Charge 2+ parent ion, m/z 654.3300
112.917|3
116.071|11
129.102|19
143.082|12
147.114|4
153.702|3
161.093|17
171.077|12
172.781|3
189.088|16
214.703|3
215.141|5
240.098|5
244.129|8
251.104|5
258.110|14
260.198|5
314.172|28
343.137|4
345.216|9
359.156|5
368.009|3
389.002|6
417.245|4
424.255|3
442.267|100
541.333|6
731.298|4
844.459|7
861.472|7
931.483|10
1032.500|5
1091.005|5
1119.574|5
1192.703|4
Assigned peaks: y1 +K = 147.114 | y3 +PT = 345.216 | y4 +P = 442.267 | y5 +V = 541.333 | y8 +GM(ox)V = 844.459 | y9 +S = 931.483 | y11 +ST = 1119.574 | b2 +ST = 189.088 | y1-H2O = 129.102 | y4-H2O = 424.255 | b2-H2O = 171.077 | b3-H2O = 258.110 | b4-H2O = 359.156 | a2 = 161.093
Peptide: STSTSGM(ox)VVPPTK, probability 99%
Calculated monoisotopic mass: 1306.6439 Da
Mass error: +1.2 ppm
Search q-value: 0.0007

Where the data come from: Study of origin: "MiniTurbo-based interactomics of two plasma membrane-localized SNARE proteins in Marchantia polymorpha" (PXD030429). organism=Marchantia polymorpha. The sample was digested using trypsin. Run on Q Exactive, fragmented with HCD.